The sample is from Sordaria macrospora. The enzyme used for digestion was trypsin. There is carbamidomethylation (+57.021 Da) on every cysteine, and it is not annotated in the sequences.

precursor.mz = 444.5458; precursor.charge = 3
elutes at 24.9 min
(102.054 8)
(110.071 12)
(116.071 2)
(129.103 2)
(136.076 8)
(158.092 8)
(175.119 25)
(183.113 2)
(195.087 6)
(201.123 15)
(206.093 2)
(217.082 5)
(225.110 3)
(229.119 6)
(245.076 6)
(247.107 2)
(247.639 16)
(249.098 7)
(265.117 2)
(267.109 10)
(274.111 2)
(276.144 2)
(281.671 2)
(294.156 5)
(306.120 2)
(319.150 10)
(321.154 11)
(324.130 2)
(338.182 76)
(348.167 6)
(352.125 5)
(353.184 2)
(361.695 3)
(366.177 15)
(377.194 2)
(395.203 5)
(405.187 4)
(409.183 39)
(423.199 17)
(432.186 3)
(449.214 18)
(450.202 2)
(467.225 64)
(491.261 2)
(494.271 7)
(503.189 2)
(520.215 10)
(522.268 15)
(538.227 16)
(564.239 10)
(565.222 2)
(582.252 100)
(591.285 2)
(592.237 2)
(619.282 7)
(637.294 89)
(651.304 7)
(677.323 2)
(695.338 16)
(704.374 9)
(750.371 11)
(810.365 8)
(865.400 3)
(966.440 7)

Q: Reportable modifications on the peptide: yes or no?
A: None.

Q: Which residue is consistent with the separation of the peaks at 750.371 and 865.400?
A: A residue mass of 115.027, that of aspartate (D), matches the observed gap of 115.029.

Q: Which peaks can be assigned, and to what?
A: {"102.054": "imm E", "110.071": "imm H", "136.076": "imm Y", "158.092": "y1-17", "175.119": "y1", "195.087": "internal HG", "201.123": "a2", "217.082": "internal DE-28", "225.110": "y3-18^2", "229.119": "b2", "245.076": "internal DE", "249.098": "internal EH-18", "267.109": "internal EH", "294.156": "internal HGV", "306.120": "internal EHG-18", "319.150": "b6^2", "321.154": "y2-17", "324.130": "internal EHG", "338.182": "y2", "348.167": "y5^2", "366.177": "b3", "395.203": "a4", "405.187": "b4-18", "409.183": "internal HGVD", "423.199": "b4", "449.214": "y3-18", "450.202": "y3-17", "467.225": "y3", "494.271": "a5", "522.268": "b5", "564.239": "y4-18", "565.222": "y4-17", "582.252": "y4", "619.282": "b6-18", "637.294": "b6", "677.323": "y5-18", "695.338": "y5", "750.371": "b7", "810.365": "y6", "865.400": "b8", "966.440": "y8"}

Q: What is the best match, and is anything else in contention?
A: VEHGVDLDEYR
Match probability: 99%

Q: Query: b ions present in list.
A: b2, b3, b4, b5, b6, b7 and b8.

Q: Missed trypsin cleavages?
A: The peptide contains none.

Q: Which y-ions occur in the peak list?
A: y1, y2, y3, y4, y5, y6 and y8.

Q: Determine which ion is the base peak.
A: That's y4 at m/z 582.252, in other words the last 4 residues (DEYR), charge 1+.